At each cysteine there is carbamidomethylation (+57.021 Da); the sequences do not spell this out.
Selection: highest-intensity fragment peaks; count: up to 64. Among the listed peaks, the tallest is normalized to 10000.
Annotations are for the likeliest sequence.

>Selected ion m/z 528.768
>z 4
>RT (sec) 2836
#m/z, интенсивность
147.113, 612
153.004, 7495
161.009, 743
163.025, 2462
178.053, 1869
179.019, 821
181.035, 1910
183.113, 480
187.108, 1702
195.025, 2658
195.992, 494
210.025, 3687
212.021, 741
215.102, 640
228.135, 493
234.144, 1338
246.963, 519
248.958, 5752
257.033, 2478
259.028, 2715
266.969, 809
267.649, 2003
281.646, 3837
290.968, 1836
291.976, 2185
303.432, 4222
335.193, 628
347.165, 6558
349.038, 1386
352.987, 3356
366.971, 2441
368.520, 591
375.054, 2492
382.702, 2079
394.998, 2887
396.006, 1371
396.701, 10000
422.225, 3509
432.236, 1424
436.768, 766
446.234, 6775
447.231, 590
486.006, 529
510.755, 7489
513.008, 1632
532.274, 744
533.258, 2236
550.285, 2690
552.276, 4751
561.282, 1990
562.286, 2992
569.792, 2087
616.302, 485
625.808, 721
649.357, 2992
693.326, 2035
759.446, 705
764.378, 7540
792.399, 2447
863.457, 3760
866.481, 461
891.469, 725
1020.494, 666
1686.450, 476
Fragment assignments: y1 (147.113) | internal-VD-CO (187.108) | internal-VD (215.102) | internal-QV (228.135) | y2 (234.144) | b5^2 (281.646) | y3 (335.193) | b6^2 (347.165) | b7^2 (396.701) | y4 (422.225) | y8^2 (432.236) | b8^2 (446.234) | b9^2 (510.755) | y5-H2O (532.274) | y5-NH3 (533.258) | y5 (550.285) | b10-H2O^2 (552.276) | b10^2 (561.282) | b5 (562.286) | b11-H2O^2 (616.302) | y6 (649.357) | b6 (693.326) | y7 (764.378) | b7 (792.399) | y8 (863.457) | b8 (891.469) | b9 (1020.494)
Suggested sequence: RGNPHMVVETQVDVQSTSK
How sure: high
Other contenders: none
Modifications: none | Calculated monoisotopic mass: 2111.0430 Da | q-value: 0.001 | Source protein: Exosome complex component 10 homolog (Dvir\GJ23053, B4M173) | Neutral mass: 2111.043 Da | Order not fixed by the main ion series: R1-H5

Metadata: organism=Drosophila virilis. Conditions of this sample: treatment: FLAG-only control pull-down; extract: anti-FLAG affinity purification, on-bead tryptic digest. Proteolytic enzyme: trypsin. Acquisition: HCD on Q Exactive HF.